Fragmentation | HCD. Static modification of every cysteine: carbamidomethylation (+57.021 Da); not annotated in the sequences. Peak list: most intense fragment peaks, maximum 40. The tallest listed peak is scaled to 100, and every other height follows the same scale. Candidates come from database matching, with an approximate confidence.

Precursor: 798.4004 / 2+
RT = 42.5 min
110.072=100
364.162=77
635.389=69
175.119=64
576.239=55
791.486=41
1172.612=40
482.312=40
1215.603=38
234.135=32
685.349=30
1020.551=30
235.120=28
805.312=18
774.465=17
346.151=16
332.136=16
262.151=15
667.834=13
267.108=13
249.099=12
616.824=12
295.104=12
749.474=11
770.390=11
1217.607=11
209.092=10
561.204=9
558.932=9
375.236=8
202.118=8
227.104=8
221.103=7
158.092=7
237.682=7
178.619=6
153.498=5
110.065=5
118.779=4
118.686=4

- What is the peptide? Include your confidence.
  PEHPDNDRFILSR
ID confidence: confident, 99%
Other possibilities: none close

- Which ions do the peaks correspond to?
  m/z 175.119: y1 +R
m/z 262.151: y2 +S
m/z 375.236: y3 +L
m/z 635.389: y5 +FI
m/z 791.486: y6 +R
m/z 1020.551: y8 +ND
m/z 616.824: y10 2+ +PD
m/z 685.349: y11 2+ +H
m/z 227.104: b2 +PE
m/z 364.162: b3 +H
m/z 576.239: b5 +PD
m/z 805.312: b7 +ND
m/z 667.834: b11 2+
m/z 158.092: y1-NH3
m/z 774.465: y6-NH3
m/z 1215.603: y10-NH3
m/z 209.092: b2-H2O
m/z 346.151: b3-H2O
m/z 235.120: int(HP)
m/z 249.099: int(EH-H2O)
m/z 267.108: int(EH)
m/z 110.072: imm(H)

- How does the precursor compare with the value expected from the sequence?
  theoretical_mz=798.3999; error=+0.7 ppm.

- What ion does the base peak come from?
  At m/z 110.072 the ion is imm(H), which denotes the immonium ion of histidine.

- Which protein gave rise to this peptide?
  Transketolase-like protein 2 (TKTL2, Q9H0I9), residues 64 to 76.

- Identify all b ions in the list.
  b2, b3, b5, b7 and b11.